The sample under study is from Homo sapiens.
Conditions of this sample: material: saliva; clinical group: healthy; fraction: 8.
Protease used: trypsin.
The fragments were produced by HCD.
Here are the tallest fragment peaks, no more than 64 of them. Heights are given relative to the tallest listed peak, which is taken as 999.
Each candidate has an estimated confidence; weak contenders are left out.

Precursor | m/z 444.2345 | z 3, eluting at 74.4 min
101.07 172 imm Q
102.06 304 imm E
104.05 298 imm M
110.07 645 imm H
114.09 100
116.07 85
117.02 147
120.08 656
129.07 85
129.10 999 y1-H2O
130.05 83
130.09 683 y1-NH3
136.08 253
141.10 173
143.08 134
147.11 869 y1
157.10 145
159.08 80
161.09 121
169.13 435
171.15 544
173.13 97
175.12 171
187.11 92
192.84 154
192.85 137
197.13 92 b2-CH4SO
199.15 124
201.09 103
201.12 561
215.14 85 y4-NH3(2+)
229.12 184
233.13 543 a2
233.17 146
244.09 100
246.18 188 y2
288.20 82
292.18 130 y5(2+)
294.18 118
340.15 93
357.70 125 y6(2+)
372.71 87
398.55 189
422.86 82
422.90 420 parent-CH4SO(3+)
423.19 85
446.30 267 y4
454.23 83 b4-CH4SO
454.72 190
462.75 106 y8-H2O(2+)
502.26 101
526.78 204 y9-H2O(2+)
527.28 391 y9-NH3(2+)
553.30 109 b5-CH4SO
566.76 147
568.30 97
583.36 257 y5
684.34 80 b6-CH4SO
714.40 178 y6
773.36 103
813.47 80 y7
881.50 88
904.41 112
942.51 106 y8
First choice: M(ox)IQEVMHSLVK - almost certain, 99%
Formula: C57H99N15O17S2; Theoretical neutral mass: 1329.6785 Da; Error: +2.4 ppm; Bond coverage: 7 of 10; From protein: Exocyst complex component 2 (EXOC2, Q96KP1); Order not shown by the fragments: M1-Q3, S8-L9